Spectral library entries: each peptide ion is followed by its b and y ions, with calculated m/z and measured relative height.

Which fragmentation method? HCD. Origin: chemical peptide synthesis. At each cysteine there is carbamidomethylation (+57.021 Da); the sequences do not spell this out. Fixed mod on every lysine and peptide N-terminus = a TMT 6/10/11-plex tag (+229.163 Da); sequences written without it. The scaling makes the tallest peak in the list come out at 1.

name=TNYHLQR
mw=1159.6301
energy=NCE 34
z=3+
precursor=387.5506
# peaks
{175.119, 0.57} <y1>
{277.164, 0.26} <y4^2+>
{303.178, 0.33} <y2>
{331.218, 0.15} <b1>
{358.696, 0.04} <y5^2+>
{373.195, 0.12} <b4^2+>
{416.262, 1.00} <y3>
{445.261, 0.71} <b2>
{493.766, 0.04} <b6^2+>
{553.320, 0.34} <y4>
{608.324, 0.60} <b3>
{716.384, 0.03} <y5>
{745.383, 0.04} <b4>

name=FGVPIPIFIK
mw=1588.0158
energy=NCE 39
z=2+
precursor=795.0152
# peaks
{376.276, 0.52} <y1>
{377.239, 0.23} <b1>
{423.786, 0.04} <y5^2+>
{434.260, 0.88} <b2>
{489.360, 0.23} <y2>
{533.328, 1.00} <b3>
{630.381, 0.07} <b4>
{636.428, 0.27} <y3>
{743.465, 0.22} <b5>
{749.512, 0.03} <y4>
{846.565, 0.49} <y5>
{953.602, 0.04} <b7>
{959.649, 0.03} <y6>
{1056.702, 0.29} <y7>
{1100.671, 0.03} <b8>
{1212.792, 0.02} <y9>

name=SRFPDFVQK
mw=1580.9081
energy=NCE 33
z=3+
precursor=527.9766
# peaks
{237.155, 0.07} <b2^2+>
{252.671, 0.02} <y2^2+>
{310.690, 0.03} <b3^2+>
{376.276, 0.13} <y1>
{416.729, 1.00} <b5^2+>
{473.303, 0.02} <b2>
{490.264, 0.06} <b6^2+>
{504.334, 0.27} <y2>
{539.798, 0.07} <b7^2+>
{603.403, 0.05} <y3>
{603.827, 0.04} <b8^2+>
{750.471, 0.32} <y4>
{832.451, 0.03} <b5>
{865.498, 0.01} <y5>
{979.520, 0.02} <b6>